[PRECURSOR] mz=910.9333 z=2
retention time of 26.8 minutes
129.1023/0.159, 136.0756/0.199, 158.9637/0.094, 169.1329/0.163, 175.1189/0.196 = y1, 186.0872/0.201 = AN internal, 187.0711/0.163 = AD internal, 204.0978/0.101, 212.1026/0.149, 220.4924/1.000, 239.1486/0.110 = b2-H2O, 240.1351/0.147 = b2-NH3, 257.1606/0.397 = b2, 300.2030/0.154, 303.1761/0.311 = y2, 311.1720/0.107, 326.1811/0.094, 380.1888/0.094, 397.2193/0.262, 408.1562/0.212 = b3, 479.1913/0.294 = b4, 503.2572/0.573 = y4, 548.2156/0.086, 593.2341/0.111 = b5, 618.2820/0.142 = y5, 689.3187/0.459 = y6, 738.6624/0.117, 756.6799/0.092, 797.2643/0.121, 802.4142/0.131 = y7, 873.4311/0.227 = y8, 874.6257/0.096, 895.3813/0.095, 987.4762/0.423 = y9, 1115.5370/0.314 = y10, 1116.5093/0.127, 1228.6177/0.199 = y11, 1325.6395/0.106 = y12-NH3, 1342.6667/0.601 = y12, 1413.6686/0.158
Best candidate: KQC(+47.98)ANLQNAIADAEQR - 90%
Modified residues: trioxidation on C3
Monoisotopic mass: 1819.8483 Da
Precursor mass error: +2.1 ppm
Bonds covered: 13 of 15
From protein: Keratin, type II cytoskeletal 5 (KRT5, P13647)
Location: 405-420
Order taken from the database: K1-Q2, A13-E14

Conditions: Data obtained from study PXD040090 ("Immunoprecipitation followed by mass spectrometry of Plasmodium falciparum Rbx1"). Taxon: Plasmodium falciparum 3D7. Experimental condition: treatment: Myc-Trap immunoprecipitation; extract: anti-Myc immunoprecipitate eluate. The peptides come from proteins digested with trypsin. Mass spectrometer: Q Exactive HF. Fragmentation method: HCD.